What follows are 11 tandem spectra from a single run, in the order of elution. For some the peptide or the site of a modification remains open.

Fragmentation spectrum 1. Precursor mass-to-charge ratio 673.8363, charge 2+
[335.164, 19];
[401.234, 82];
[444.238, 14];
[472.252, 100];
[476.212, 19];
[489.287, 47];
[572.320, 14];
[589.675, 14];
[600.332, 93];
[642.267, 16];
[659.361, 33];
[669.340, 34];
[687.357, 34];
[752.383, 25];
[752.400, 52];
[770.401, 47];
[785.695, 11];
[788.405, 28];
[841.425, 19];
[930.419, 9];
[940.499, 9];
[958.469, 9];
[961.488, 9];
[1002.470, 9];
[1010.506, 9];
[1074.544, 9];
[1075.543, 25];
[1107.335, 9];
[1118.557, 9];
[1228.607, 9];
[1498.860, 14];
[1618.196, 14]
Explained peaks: nothing assigned
Peptide: no peptide assigned

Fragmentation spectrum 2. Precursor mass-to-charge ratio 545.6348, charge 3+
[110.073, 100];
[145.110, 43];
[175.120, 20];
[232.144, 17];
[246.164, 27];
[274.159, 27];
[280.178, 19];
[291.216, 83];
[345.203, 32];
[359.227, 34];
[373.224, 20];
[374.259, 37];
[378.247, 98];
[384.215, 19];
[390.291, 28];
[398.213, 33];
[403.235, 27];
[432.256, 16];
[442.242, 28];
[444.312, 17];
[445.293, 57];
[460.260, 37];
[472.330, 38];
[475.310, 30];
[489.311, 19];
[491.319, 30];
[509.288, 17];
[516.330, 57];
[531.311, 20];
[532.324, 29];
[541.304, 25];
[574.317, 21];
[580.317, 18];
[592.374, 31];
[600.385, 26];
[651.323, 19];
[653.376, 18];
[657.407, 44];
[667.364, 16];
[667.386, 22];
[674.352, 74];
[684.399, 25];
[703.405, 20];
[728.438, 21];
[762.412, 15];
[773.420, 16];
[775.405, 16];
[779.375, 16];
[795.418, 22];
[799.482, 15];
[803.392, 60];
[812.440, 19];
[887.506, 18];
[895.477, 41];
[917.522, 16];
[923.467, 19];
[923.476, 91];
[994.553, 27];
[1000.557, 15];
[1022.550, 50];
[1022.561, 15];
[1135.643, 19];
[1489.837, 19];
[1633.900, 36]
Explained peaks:
145.110 cleaved tag
175.120 y1
232.144 b1
403.235 y3
442.242 b3-17
531.311 y8^2
580.317 y9-17^2
917.522 b6
Peptide: [iTRAQ4plex]-SINDK[iTRAQ4plex]ALSDVER [low, 50%]
Probably co-isolated: [iTRAQ4plex]-TLLQGAASNTGPSK[iTRAQ4plex], charge 3, m/z 544.96; its peaks: y1 291.216, b3 472.330, y4 532.324, b4 600.385, b5 657.407, b7 799.482, b9 1000.557

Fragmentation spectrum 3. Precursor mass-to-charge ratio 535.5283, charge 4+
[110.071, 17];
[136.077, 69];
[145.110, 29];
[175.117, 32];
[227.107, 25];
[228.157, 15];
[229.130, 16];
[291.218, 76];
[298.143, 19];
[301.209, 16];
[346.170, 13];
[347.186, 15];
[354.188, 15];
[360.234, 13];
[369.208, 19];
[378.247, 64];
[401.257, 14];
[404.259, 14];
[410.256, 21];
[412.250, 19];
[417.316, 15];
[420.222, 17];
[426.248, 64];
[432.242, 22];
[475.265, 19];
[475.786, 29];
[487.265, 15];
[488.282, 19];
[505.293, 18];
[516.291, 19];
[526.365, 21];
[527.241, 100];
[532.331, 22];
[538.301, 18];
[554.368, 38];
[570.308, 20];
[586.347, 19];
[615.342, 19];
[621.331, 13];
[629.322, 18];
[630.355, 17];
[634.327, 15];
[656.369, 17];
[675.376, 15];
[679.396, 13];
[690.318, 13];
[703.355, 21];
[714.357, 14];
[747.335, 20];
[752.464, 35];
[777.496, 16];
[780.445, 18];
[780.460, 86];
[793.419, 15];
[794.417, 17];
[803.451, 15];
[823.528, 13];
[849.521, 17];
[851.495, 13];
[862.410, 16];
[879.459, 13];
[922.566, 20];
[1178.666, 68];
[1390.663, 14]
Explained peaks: nothing assigned
Peptide: unassigned

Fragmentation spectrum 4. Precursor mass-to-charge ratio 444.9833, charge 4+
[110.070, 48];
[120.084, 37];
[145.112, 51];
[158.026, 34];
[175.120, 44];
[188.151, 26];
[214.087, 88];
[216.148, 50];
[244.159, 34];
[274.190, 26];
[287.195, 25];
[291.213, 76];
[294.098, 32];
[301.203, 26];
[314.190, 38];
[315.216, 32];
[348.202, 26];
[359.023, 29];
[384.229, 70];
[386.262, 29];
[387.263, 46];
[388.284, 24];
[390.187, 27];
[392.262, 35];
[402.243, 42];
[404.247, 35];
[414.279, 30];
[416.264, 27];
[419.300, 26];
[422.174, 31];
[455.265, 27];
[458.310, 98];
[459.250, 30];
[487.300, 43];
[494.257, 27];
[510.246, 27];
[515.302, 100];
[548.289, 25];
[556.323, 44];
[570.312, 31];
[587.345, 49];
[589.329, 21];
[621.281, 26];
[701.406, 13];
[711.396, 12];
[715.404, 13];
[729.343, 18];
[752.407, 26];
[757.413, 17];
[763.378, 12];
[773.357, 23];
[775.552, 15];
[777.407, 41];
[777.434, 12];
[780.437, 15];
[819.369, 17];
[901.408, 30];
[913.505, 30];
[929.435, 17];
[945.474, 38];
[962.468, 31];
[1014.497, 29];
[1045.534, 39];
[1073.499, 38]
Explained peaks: nothing assigned
Peptide: not identified

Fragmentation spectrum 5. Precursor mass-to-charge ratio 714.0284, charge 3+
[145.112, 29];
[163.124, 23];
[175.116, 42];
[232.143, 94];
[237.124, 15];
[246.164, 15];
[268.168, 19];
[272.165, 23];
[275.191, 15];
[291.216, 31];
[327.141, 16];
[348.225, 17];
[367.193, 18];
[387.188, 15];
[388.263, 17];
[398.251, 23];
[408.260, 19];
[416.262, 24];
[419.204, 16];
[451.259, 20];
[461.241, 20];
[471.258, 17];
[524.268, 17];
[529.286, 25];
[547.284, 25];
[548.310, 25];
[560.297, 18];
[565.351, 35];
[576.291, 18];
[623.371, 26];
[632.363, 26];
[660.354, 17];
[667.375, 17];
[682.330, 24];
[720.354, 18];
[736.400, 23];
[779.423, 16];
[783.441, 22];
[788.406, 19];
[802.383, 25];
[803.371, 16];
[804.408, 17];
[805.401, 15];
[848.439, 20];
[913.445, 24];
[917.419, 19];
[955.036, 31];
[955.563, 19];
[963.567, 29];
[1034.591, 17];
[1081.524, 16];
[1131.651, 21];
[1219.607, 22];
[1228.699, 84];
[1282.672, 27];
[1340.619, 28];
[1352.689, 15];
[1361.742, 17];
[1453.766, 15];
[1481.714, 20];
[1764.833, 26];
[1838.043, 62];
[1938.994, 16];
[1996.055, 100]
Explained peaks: nothing assigned
Peptide: no peptide assigned

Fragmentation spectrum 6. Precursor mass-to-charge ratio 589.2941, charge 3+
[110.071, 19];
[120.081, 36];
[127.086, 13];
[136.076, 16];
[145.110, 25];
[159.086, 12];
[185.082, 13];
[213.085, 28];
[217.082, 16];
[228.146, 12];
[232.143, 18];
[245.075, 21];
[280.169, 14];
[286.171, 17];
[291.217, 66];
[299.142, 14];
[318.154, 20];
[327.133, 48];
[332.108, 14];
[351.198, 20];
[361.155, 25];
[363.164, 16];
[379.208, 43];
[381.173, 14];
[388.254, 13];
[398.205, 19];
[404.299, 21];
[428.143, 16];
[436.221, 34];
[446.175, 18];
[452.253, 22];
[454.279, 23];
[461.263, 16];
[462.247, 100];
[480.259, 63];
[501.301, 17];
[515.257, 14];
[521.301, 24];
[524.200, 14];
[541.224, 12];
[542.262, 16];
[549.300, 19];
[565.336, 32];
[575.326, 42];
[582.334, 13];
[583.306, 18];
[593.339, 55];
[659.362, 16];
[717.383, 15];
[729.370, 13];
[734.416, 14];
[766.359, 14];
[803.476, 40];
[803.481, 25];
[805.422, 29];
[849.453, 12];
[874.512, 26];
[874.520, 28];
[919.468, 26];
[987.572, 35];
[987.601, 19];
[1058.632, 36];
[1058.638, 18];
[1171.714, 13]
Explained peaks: nothing assigned
Peptide: not identified

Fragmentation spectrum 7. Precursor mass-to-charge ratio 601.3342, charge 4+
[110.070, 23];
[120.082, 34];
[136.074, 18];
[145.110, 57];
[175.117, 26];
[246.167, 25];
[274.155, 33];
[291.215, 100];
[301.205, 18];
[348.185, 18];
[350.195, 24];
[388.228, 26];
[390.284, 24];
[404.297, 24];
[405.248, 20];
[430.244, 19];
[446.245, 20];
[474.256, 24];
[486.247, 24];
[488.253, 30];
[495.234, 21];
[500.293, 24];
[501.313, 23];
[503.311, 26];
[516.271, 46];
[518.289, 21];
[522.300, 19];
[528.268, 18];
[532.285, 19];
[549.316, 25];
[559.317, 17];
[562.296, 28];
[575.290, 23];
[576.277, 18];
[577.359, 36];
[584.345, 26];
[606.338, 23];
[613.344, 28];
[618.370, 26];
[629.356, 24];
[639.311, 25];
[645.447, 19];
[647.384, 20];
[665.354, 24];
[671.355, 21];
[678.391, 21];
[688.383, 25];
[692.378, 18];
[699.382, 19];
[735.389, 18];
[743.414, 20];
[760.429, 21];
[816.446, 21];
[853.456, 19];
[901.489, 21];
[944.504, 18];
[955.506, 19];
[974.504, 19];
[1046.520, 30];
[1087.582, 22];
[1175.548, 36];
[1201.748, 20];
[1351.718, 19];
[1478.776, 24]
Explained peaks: nothing assigned
Peptide: unknown

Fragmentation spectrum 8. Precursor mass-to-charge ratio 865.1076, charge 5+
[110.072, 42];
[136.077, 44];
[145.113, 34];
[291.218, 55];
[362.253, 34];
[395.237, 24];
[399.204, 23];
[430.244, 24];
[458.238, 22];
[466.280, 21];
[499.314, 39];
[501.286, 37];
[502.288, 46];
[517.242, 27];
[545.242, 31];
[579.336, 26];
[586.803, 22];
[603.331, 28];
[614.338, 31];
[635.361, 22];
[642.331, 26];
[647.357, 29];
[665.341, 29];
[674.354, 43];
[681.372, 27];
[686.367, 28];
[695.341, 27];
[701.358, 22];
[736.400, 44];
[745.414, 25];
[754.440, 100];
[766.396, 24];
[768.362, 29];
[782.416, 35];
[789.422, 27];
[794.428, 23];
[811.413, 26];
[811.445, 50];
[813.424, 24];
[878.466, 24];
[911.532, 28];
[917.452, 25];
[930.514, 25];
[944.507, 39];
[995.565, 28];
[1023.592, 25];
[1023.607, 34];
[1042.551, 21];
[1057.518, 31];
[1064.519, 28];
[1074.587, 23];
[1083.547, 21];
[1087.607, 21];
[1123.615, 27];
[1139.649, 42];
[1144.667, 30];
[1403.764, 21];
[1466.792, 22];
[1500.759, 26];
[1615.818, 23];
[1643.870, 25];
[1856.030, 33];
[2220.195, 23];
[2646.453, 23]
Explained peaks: nothing assigned
Peptide: not identified

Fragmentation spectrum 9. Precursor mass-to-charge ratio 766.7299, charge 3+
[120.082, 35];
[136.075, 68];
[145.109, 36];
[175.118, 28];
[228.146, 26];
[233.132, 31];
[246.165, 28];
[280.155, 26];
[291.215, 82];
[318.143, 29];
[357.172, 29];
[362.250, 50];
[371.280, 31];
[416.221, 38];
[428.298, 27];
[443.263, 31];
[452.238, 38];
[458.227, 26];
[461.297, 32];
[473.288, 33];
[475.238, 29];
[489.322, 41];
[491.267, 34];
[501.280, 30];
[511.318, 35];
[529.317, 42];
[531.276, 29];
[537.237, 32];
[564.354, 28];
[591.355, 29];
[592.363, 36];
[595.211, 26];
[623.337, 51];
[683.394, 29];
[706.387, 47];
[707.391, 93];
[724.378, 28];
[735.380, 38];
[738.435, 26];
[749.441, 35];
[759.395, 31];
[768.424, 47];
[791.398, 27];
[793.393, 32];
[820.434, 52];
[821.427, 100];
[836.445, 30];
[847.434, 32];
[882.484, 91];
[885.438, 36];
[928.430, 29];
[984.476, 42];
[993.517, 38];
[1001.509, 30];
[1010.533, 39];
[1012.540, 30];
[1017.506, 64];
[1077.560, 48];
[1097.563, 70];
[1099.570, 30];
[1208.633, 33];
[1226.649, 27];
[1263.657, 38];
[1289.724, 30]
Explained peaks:
136.075 imm(Y)
145.109 cleaved tag
175.118 y1
749.441 b6
791.398 y7
885.438 y16^2
1017.506 y9
Peptide: [iTRAQ4plex]-AVTLYGAGQYLPEETMAAIR [low, 40%]

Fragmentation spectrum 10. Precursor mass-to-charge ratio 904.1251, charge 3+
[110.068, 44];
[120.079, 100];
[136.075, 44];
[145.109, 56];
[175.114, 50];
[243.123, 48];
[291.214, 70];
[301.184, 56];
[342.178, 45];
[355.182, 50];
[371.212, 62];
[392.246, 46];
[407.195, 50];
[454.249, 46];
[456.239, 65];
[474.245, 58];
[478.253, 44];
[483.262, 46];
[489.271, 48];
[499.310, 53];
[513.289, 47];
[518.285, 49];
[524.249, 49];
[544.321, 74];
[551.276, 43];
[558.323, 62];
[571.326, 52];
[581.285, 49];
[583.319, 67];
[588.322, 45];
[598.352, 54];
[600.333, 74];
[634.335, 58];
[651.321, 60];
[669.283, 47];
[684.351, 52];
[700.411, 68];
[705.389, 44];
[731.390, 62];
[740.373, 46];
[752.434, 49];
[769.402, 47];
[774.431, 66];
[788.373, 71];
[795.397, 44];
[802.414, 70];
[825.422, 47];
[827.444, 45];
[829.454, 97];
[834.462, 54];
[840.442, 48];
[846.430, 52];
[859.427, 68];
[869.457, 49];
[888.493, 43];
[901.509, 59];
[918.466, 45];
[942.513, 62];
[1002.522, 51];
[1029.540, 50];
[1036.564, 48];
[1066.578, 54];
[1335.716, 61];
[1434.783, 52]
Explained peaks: nothing assigned
Peptide: unassigned

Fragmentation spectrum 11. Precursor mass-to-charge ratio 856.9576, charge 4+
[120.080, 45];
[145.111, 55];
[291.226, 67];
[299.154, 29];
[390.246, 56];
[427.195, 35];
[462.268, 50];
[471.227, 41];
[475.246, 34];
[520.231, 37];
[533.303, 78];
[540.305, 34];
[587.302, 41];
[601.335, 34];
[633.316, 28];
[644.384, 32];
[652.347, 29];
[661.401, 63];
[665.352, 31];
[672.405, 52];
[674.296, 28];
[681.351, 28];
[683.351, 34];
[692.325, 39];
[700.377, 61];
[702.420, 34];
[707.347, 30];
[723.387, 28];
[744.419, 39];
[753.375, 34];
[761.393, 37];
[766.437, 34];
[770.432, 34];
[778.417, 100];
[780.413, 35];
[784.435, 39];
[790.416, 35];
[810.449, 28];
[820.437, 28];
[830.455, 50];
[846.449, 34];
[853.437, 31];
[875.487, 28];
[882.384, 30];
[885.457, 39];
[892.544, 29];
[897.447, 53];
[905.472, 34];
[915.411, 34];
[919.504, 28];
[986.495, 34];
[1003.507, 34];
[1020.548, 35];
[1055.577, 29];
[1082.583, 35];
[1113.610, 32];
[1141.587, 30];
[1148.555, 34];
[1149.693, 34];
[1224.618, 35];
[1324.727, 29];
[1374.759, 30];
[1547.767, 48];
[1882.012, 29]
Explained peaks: nothing assigned
Peptide: unknown

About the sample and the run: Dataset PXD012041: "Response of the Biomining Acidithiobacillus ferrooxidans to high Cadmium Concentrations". The sample was sourced from Acidithiobacillus ferrooxidans ATCC 53993. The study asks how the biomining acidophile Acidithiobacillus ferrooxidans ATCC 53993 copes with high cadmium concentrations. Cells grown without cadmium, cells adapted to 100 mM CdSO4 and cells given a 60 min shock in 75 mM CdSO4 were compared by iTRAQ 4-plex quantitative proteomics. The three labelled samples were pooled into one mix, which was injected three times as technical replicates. The peptides result from digestion with trypsin. Data acquired on TripleTOF 5600.